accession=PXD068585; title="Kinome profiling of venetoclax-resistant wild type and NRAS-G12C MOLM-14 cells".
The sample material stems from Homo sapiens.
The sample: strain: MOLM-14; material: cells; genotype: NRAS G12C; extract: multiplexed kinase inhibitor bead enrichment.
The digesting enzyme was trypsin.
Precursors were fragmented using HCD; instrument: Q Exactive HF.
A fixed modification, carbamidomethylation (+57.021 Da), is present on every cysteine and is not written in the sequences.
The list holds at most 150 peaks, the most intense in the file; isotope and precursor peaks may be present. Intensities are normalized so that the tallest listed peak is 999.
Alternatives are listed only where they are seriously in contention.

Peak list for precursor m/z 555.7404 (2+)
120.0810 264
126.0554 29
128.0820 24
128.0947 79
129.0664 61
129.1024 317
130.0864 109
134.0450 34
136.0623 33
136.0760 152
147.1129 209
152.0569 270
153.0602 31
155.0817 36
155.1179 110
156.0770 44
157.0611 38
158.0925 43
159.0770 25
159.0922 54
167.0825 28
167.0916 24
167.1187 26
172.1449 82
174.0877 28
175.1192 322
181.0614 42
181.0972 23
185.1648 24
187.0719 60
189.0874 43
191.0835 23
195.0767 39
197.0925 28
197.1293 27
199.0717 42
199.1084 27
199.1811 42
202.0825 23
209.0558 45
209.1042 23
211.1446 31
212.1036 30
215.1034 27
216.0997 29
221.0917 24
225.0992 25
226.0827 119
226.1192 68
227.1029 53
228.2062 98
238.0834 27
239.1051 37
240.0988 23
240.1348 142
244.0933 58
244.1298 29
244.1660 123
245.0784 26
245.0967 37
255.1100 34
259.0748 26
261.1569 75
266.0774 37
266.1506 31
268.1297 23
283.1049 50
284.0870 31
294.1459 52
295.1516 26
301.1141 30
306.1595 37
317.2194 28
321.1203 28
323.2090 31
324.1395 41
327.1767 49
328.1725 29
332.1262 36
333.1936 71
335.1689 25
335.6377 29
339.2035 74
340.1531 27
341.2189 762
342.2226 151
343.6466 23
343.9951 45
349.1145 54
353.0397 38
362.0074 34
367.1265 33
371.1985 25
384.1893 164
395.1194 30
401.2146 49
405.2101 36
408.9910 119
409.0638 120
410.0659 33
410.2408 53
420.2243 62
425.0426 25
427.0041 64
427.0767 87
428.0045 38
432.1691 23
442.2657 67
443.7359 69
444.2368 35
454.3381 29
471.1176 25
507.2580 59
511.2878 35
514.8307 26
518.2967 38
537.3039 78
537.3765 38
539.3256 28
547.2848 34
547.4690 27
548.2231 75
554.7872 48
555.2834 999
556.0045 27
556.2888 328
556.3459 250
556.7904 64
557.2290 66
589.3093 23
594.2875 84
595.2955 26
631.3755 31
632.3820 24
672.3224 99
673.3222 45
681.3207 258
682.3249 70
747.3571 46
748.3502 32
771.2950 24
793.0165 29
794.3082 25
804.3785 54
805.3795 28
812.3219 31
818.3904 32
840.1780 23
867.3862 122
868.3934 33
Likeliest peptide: ENGESSSSWK - near certain
Chemical formula: C45H67N13O20
Calculated monoisotopic mass: 1109.4625 Da
Mass error: +3.3 ppm
Matched intensity: 17%
Order not shown by the fragments: E1-N2
Peak labels: 147.1129 y1, 333.1936 y2, 420.2243 y3, 507.2580 y4, 594.2875 y5, 681.3207 y6, 867.3862 y8, 244.0933 b2, 301.1141 b3, 129.1024 y1-H2O, 130.0864 y1-NH3, 226.0827 b2-H2O, 283.1049 b3-H2O, 284.0870 b3-NH3, 216.0997 a2, 159.0922 imm W, 595.2955 y5 isotope, 682.3249 y6 isotope, 868.3934 y8 isotope